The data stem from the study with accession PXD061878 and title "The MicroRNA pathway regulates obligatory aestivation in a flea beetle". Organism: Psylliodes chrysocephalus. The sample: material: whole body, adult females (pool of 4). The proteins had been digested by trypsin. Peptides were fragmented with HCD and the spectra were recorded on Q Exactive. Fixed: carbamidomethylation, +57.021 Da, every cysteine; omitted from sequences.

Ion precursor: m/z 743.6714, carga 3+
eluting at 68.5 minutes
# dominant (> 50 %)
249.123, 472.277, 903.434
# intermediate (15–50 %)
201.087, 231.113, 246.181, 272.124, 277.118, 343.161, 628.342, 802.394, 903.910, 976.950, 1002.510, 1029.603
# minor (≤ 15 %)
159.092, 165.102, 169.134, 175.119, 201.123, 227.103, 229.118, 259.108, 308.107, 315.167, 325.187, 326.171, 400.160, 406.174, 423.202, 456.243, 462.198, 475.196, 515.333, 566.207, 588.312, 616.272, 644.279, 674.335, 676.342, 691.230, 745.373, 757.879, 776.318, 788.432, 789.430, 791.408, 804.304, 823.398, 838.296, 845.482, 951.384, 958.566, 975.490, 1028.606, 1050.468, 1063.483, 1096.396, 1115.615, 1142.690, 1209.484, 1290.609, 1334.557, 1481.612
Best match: EFFCMFDHIVTGASDPEVK, 99%
Chemical formula: C100H145N23O31S2
Monoisotopic mass: 2227.9918 Da
Mass error: +0.2 ppm
Intensity explained: 55%
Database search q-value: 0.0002
Protein match: Pseudouridine-5'-phosphatase (PSYICH_LOCUS3958, A0A9P0G771)
Taxon: Psylliodes chrysocephalus
Precursor neutral mass: 2227.992 Da
Peak labels: 201.123: internal VT, 227.103: internal PE, 229.118: internal EV, 246.181: y2, 249.123: a2, 259.108: b2-H2O, 277.118: b2, 308.107: internal FC, 326.171: internal PEV, 400.160: internal FDH, 406.174: b3-H2O, 472.277: y4, 566.207: b4-H2O, 674.335: y6, 745.373: y7, 757.879: y14++, 802.394: y8, 823.398: y15++, 903.434: y9, 976.950: y17++, 1002.510: y10, 1096.396: b8-H2O, 1209.484: b9-H2O
Likely also present: AEAAIAIEVGEALVK (2+, m/z 742.42): 201.087: b2, 272.124: b3, 343.161: b4, 456.243: b5, 1028.606: y10